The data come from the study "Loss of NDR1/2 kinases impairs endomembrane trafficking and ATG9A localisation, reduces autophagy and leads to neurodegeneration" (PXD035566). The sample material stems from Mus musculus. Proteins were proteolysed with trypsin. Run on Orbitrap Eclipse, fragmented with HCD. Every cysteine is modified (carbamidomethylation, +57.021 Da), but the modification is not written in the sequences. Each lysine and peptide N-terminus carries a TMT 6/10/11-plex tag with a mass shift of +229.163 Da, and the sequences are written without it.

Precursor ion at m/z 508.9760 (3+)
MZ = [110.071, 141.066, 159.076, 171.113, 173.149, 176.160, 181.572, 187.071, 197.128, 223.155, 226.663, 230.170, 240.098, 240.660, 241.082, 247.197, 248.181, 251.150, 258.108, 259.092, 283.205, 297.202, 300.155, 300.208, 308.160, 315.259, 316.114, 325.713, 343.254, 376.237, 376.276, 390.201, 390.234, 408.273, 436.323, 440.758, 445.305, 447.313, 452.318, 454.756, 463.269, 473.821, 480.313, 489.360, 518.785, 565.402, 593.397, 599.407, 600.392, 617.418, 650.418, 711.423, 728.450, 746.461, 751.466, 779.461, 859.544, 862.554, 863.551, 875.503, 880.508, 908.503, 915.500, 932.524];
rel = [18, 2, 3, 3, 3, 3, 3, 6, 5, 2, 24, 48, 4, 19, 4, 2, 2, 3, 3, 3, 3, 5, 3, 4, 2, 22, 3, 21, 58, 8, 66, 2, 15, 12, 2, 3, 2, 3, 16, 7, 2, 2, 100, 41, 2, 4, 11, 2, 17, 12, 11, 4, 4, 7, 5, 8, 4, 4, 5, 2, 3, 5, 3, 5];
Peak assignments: [(376.276, "y1 +K"), (489.360, "y2 +L"), (617.418, "y3 +Q"), (746.461, "y4 +E"), (875.503, "y5 +E"), (932.524, "y6 +G"), (343.254, "b1 +I"), (480.313, "b2 +H"), (240.660, "b2 2+"), (593.397, "b3 +L"), (297.202, "b3 2+"), (650.418, "b4 +G"), (325.713, "b4 2+"), (779.461, "b5 +E"), (390.234, "b5 2+"), (908.503, "b6 +E"), (454.756, "b6 2+"), (518.785, "b7 2+ +Q"), (599.407, "y3-H2O"), (600.392, "y3-NH3"), (728.450, "y4-H2O"), (915.500, "y6-NH3"), (315.259, "a1"), (452.318, "a2"), (565.402, "a3"), (751.466, "a5"), (880.508, "a6"), (159.076, "int(GE-CO)"), (171.113, "int(LG)"), (187.071, "int(GE)"), (223.155, "int(HL-CO)"), (240.098, "int(EQ-H2O)"), (241.082, "int(EE-H2O)"), (251.150, "int(HL)"), (258.108, "int(EQ)"), (259.092, "int(EE)"), (300.155, "int(LGE)"), (316.114, "int(GEE)"), (110.071, "H immonium"), (230.170, "tag ion")]
Putative IDs:
- IHLGEEQLK (prob. 0.99)
Mods: only the fixed ones
Elemental formula: C63[13C]8H119N15[15N]2O19
Calculated mass: 1523.9077 Da
Precursor error: -1.0 ppm
Cleavages seen: 8 of 8
From protein: Protein Shroom2 (Shroom2, A2ALU4)
Location: 1461-1469
Taxon: Mus musculus